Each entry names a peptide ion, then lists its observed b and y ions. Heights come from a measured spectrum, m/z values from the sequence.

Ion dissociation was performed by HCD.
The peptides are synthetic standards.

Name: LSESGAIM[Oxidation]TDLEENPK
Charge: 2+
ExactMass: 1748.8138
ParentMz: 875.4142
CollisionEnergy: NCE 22
mass_to_charge: [147.113, 201.123, 244.166, 330.166, 358.208, 417.198, 474.219, 487.251, 545.257, 603.290, 616.294, 638.808, 658.341, 667.319, 710.835, 729.378, 775.356, 805.376, 818.872, 844.405, 906.424, 945.452, 1021.451, 1092.488, 1134.535, 1205.572, 1263.577, 1276.609, 1333.630, 1392.620, 1420.662, 1506.663, 1549.705]
i: [1, 8, 35, 7, 24, 15, 5, 15, 35, 5, 18, 2, 35, 5, 44, 14, 49, 19, 25, 23, 9, 46, 7, 100, 7, 62, 7, 19, 29, 10, 22, 15, 4]
annotation: ["y1", "b2", "y2", "b3", "y3", "b4", "b5", "y4", "b6", "y10 2+", "y5", "y11 2+", "b7", "y12 2+", "y13 2+", "y6", "y14 2+", "b8", "y15 2+", "y7", "b9", "y8", "b10", "y9", "b11", "y10", "b12", "y11", "y12", "b13", "y13", "b14", "y14"]

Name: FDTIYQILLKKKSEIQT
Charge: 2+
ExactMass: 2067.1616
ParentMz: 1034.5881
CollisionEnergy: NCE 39
mass_to_charge: [120.066, 248.124, 263.103, 364.150, 477.234, 640.298, 705.378, 768.356, 833.473, 881.440, 961.568, 1074.652, 1187.736, 1300.820]
i: [2, 7, 100, 93, 9, 5, 11, 4, 11, 3, 8, 4, 3, 2]
annotation: ["y1", "y2", "b2", "b3", "b4", "b5", "y6", "b6", "y7", "b7", "y8", "y9", "y10", "y11"]

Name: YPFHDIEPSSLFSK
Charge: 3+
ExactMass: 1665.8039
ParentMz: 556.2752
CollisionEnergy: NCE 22
mass_to_charge: [147.113, 234.145, 261.123, 273.129, 291.168, 330.642, 334.684, 381.213, 383.211, 387.184, 408.192, 447.732, 451.706, 494.297, 500.232, 504.274, 543.748, 545.251, 581.329, 587.264, 630.317, 643.806, 660.278, 668.361, 703.851, 717.340, 752.378, 760.856, 765.414, 773.362, 894.457, 902.404, 1007.541, 1086.489, 1122.568, 1173.521]
i: [1, 2, 3, 1, 1, 4, 1, 4, 100, 12, 1, 2, 83, 3, 8, 1, 3, 2, 8, 1, 2, 1, 8, 11, 8, 1, 27, 1, 80, 12, 7, 35, 1, 1, 1, 1]
annotation: ["y1", "y2", "b2", "b4 2+", "y5 2+", "b5 2+", "y6 2+", "y3", "y7 2+", "b6 2+", "b3", "y8 2+", "b7 2+", "y4", "b8 2+", "y9 2+", "b9 2+", "b4", "y5", "b10 2+", "y11 2+", "b11 2+", "b5", "y6", "y12 2+", "b12 2+", "y13 2+", "b13 2+", "y7", "b6", "y8", "b7", "y9", "b9", "y10", "b10"]

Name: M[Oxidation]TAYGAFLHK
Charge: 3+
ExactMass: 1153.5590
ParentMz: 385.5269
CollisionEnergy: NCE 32
mass_to_charge: [147.113, 199.132, 249.090, 272.666, 284.172, 308.184, 320.127, 336.695, 397.256, 418.227, 453.745, 540.212, 544.324, 615.361, 672.383, 835.446]
i: [22, 6, 30, 23, 100, 11, 11, 26, 55, 28, 7, 3, 57, 22, 96, 21]
annotation: ["y1", "y3 2+", "b2", "y4 2+", "y2", "y5 2+", "b3", "y6 2+", "y3", "y7 2+", "y8 2+", "b5", "y4", "y5", "y6", "y7"]

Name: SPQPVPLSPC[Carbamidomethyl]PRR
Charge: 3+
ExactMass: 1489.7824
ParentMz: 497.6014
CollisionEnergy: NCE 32
mass_to_charge: [175.119, 185.092, 313.151, 343.182, 386.698, 410.203, 428.273, 443.240, 491.766, 541.300, 588.303, 589.827, 653.856, 685.356, 772.388, 885.472, 982.525]
i: [8, 9, 4, 1, 5, 1, 1, 4, 66, 7, 1, 100, 5, 4, 2, 1, 7]
annotation: ["y1", "b2", "b3", "y5 2+", "y6 2+", "b4", "y3", "y7 2+", "y8 2+", "y9 2+", "y4", "y10 2+", "y11 2+", "y5", "y6", "y7", "y8"]